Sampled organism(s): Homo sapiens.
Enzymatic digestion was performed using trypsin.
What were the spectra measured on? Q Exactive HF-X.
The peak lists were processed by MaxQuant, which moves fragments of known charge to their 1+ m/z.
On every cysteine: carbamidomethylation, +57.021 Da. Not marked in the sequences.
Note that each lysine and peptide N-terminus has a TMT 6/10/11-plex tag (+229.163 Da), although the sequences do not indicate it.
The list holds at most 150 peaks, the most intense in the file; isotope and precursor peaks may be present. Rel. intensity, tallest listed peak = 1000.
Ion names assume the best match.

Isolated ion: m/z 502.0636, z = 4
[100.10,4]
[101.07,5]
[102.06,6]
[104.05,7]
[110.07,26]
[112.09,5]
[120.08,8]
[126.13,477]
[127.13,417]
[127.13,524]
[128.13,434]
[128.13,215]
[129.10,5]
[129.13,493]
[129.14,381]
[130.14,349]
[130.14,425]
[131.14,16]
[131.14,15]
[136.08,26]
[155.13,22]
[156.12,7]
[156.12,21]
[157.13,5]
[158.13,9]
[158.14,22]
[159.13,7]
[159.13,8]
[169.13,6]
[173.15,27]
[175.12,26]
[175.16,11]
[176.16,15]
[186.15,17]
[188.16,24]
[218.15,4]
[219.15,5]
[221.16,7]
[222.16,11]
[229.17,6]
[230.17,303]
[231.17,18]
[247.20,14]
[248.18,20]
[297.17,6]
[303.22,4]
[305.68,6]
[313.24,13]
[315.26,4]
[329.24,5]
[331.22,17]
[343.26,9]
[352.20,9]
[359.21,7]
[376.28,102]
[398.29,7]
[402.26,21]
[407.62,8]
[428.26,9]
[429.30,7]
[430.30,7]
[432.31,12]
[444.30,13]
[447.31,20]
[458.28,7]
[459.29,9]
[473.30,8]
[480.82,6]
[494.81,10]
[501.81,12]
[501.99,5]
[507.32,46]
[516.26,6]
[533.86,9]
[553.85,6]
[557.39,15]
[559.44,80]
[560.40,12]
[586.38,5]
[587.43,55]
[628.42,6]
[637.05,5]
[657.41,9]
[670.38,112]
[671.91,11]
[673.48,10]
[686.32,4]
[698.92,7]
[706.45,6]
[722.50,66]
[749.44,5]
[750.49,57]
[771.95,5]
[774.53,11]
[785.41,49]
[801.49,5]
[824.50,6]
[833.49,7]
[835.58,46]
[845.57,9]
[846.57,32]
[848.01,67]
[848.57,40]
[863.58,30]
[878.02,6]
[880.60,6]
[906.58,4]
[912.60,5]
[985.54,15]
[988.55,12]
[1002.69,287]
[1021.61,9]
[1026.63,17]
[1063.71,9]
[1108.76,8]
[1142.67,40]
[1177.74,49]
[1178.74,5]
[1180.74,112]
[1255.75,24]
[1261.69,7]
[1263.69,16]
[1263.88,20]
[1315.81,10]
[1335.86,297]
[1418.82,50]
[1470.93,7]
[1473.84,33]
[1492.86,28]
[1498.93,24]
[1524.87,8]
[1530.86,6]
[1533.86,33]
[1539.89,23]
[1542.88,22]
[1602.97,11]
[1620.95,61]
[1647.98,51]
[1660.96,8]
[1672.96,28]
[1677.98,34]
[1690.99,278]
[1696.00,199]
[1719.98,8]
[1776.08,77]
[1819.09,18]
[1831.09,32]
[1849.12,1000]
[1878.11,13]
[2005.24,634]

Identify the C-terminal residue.
That is lysine (K).

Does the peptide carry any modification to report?
None.

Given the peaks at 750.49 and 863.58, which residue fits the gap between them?
The match is leucine or isoleucine (L/I): gap 113.09, residue mass 113.08.

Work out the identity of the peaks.
m/z 376.28: y1 +K
m/z 507.32: y2 +M
m/z 670.38: y3 +Y
m/z 785.41: y4 +D
m/z 1142.67: y5 +K
m/z 1255.75: y6 +I
m/z 1418.82: y7 +Y
m/z 587.43: b1 +K
m/z 750.49: b2 +Y
m/z 863.58: b3 +I
m/z 407.62: b4+++ +K
m/z 1335.86: b5 +D
m/z 1498.93: b6 +Y
m/z 845.57: b3-H2O
m/z 559.44: a1
m/z 722.50: a2
m/z 835.58: a3
m/z 1470.93: a6
m/z 2005.24: parent
m/z 749.44: int(YIKD)
m/z 104.05: immonium M
m/z 136.08: immonium Y
m/z 230.17: whole tag
m/z 126.13: reporter ion
m/z 127.13: reporter ion
m/z 127.13: reporter ion
m/z 128.13: reporter ion
m/z 128.13: reporter ion
m/z 129.13: reporter ion
m/z 129.14: reporter ion
m/z 130.14: reporter ion
m/z 130.14: reporter ion
m/z 131.14: reporter ion
m/z 131.14: reporter ion
m/z 231.17: whole tag isotope

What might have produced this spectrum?
- KYIKDYMK, probability 99%

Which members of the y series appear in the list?
y1, y2, y3, y4, y5, y6 and y7.

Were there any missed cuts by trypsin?
2, located after K1 and K4.

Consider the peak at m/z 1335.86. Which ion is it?
The peak at m/z 1335.86 is b5: the first 5 residues (KYIKD), charge 1+.